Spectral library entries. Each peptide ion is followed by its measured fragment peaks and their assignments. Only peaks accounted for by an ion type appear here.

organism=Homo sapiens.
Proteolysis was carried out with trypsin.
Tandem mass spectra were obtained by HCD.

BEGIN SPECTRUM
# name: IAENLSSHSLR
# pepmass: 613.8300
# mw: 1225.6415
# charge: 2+
|mz|I|assignment|
|-----|-----|-----|
|157.1342|25|a2+|
|173.0937|3|internal-AE-CO|
|175.1196|15|y1+|
|183.1137|7|internal-LS-H2O|
|185.1291|28|b2+|
|200.1404|7|internal-NL-CO|
|201.0879|8|internal-AE|
|201.1242|31|internal-LS|
|226.0826|7|internal-EN-H2O|
|228.1360|6|internal-NL|
|244.0942|10|internal-EN|
|288.2045|4|y2+|
|314.1721|5|b3+|
|315.1311|14|internal-AEN|
|339.1666|3|internal-ENL-H2O|
|357.1764|4|internal-ENL|
|375.2364|18|y3+|
|400.2227|10|y7++|
|411.1875|4|b4-NH3+|
|428.2152|10|b4+|
|457.2445|6|y8++|
|512.2974|21|y4+|
|512.7650|14|y9-H2O++|
|521.7689|5|y9++|
|541.3013|4|b5+|
|548.7757|4|y10-NH3++|
|557.2880|11|y10++|
|599.3276|32|y5+|
|605.3173|6|precursor-NH3++|
|668.3523|6|y6-H2O+|
|686.3614|100|y6+|
|799.4442|29|y7+|
|896.4661|5|y8-NH3+|
|913.4895|34|y8+|
|1024.5175|5|y9-H2O+|
|1025.5035|7|y9-NH3+|
|1042.5308|33|y9+|
|1096.5419|5|y10-NH3+|
|1113.5654|12|y10+|
END SPECTRUM
Confidence: almost certain